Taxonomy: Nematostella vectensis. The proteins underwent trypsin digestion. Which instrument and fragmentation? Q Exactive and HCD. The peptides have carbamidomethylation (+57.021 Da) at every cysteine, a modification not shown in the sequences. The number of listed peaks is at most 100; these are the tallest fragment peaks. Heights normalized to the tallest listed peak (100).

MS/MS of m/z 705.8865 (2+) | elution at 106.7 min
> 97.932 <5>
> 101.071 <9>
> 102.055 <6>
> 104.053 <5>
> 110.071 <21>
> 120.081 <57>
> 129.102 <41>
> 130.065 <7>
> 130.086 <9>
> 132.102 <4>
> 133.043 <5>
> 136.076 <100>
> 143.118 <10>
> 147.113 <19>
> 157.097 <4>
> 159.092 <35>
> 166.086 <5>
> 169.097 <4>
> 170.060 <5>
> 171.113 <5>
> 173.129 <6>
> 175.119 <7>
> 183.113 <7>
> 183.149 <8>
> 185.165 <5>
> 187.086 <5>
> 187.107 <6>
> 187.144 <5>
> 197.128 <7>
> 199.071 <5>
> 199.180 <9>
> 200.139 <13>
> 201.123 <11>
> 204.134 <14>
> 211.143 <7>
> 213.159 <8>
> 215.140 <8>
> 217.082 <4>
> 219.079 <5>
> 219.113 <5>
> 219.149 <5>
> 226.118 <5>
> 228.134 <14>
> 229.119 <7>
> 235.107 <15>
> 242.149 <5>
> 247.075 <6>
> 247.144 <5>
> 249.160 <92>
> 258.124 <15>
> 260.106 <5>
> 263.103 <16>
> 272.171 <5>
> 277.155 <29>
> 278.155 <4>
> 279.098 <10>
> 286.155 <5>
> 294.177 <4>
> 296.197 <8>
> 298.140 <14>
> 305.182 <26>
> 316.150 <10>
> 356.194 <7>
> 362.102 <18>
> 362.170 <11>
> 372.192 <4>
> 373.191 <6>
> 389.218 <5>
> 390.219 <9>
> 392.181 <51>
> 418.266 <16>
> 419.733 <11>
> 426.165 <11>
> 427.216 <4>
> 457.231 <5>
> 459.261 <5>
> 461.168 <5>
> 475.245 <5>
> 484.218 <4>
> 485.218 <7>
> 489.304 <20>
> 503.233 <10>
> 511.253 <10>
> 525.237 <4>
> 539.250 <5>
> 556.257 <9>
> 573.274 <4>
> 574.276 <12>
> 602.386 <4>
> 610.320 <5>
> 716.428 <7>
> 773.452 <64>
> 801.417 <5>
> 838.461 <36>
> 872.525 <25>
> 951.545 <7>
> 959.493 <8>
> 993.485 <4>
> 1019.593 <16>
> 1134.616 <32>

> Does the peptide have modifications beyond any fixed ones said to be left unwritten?
Nope.

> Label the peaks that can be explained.
mz,ion
120.08,immonium F
129.10,y(1)-H2O
130.09,y(1)-NH3
136.08,immonium Y
147.11,y(1)
157.10,int(VG)
187.11,y(2)-NH3
187.14,int(LT-CO)
197.13,int(LT-H2O)
200.14,int(NI-CO)
204.13,y(2)
215.14,int(LT)
219.15,int(FV-CO)
228.13,int(NI)
235.11,int(DF-CO)
247.14,int(FV)
249.16,a(2)
263.10,int(DF)
277.16,b(2)
279.10,int(YD)
305.18,y(3)
356.19,int(GNIA)
362.17,int(DFV)
392.18,b(3)
418.27,y(4)
426.17,int(YDF)
489.30,y(5)
511.25,a(4)
525.24,int(YDFV)
539.25,b(4)
602.39,y(6)
716.43,y(7)
773.45,y(8)
872.53,y(9)
1019.59,y(10)
1134.62,y(11)

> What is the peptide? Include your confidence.
LYDFVGNIALTGK
Match confidence: confident